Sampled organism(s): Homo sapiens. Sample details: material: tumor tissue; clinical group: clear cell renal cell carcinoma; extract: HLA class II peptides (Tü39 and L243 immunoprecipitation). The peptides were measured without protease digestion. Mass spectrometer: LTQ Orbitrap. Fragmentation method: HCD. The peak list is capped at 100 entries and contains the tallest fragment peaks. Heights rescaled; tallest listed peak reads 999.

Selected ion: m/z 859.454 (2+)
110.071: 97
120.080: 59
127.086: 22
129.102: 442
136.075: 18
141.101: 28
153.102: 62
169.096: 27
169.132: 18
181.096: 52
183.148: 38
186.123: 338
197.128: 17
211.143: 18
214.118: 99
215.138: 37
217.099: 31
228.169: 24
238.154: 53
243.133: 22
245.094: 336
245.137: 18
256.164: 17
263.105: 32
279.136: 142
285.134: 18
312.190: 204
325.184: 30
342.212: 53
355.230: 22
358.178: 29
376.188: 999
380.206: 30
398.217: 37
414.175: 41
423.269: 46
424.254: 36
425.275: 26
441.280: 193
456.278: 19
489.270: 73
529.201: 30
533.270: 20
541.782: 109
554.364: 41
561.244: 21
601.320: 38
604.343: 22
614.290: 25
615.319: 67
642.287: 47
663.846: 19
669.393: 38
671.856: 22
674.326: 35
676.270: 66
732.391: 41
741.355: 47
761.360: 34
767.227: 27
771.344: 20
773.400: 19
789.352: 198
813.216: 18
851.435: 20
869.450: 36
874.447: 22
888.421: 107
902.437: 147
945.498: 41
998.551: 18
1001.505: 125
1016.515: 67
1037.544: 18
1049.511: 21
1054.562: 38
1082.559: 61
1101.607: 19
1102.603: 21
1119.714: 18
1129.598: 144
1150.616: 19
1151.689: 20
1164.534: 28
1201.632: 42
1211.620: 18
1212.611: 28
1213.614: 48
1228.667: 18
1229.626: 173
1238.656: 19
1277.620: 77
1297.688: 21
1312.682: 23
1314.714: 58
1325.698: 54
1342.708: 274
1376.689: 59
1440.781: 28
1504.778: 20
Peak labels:
| m/z | ion |
|---|---|
| 279.14 | y2 |
| 376.19 | y3 |
| 489.27 | y4 |
| 773.40 | y6 |
| 902.44 | y7 |
| 1049.51 | y8 |
| 1164.53 | y9 |
| 1277.62 | y10 |
| 1376.69 | y11 |
| 1504.78 | y12 |
| 214.12 | b2 |
| 342.21 | b3 |
| 441.28 | b4 |
| 554.36 | b5 |
| 669.39 | b6 |
| 945.50 | b8 |
| 1082.56 | b9 |
| 541.78 | b9(2+) |
| 1229.63 | b10 |
| 615.32 | b10(2+) |
| 1342.71 | b11 |
| 671.86 | b11(2+) |
| 215.14 | y2-CH4SO |
| 312.19 | y3-CH4SO |
| 358.18 | y3-H2O |
| 425.28 | y4-CH4SO |
| 1213.61 | y10-CH4SO |
| 1312.68 | y11-CH4SO |
| 1440.78 | y12-CH4SO |
| 325.18 | b3-NH3 |
| 423.27 | b4-H2O |
| 424.25 | b4-NH3 |
| 533.27 | b9-NH3(2+) |
| 1211.62 | b10-H2O |
| 186.12 | a2 |
| 1054.56 | a9 |
| 1201.63 | a10 |
| 1314.71 | a11 |
| 183.15 | internal-LP-CO |
| 211.14 | internal-LP |
| 217.10 | internal-PM(ox)-CO |
| 228.17 | internal-VK |
| 245.09 | internal-PM(ox) |
| 285.13 | internal-HF |
| 398.22 | internal-HFL |
| 414.18 | internal-FEH |
| 456.28 | internal-KVLD |
| 529.20 | internal-DFEH |
| 561.24 | internal-FEHF |
| 110.07 | H immonium |
| 120.08 | F immonium |
Likeliest peptide: NVKVLDFEHFLPM(ox)L
Estimated probability: 99%
Modified residues: oxidation on M13
Formula: C81H124N18O21S
Monoisotopic mass: 1716.8909 Da
Share of listed intensity explained: 66%
From protein: Myosin light polypeptide 6 (MYL6, P60660)
Position in protein: 61-74
Neutral mass: 1716.893 Da
Stretches of unproven order: N1-V2, M13-L14